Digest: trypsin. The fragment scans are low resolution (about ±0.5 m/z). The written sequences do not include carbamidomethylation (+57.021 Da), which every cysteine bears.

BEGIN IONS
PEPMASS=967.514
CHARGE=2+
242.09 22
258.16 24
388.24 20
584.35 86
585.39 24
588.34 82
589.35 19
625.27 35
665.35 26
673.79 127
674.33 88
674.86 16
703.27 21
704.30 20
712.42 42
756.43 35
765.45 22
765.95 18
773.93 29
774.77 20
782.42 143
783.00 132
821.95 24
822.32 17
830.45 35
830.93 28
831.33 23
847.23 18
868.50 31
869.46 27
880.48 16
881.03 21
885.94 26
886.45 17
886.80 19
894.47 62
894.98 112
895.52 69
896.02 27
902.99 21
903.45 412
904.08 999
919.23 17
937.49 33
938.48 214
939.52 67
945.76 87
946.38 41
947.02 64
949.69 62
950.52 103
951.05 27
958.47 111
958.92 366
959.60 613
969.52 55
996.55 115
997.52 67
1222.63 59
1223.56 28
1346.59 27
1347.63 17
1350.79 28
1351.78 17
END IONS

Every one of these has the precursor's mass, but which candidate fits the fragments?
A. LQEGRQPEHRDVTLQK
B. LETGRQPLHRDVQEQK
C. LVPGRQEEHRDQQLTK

Option: A; peptide: LQEGRQPEHRDVTLQK.

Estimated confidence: confident
Assigned peaks:
precursor-H2O++ 958.92
b8 938.48
y13++ 782.42
b11++ 673.79
y8 996.55
b5 584.35
y5 588.34
b8 13C 939.52
y8 13C 997.52
b15++ 894.47
y10 1222.63
b6 712.42
b14++ 830.45
y10 13C 1223.56
y11 1350.79
b11 1346.59
b5 13C 585.39
y2-NH3 258.16
b2 242.09
y6 703.27
y3 388.24
y5 13C 589.35
b11 13C 1347.63
y11 13C 1351.78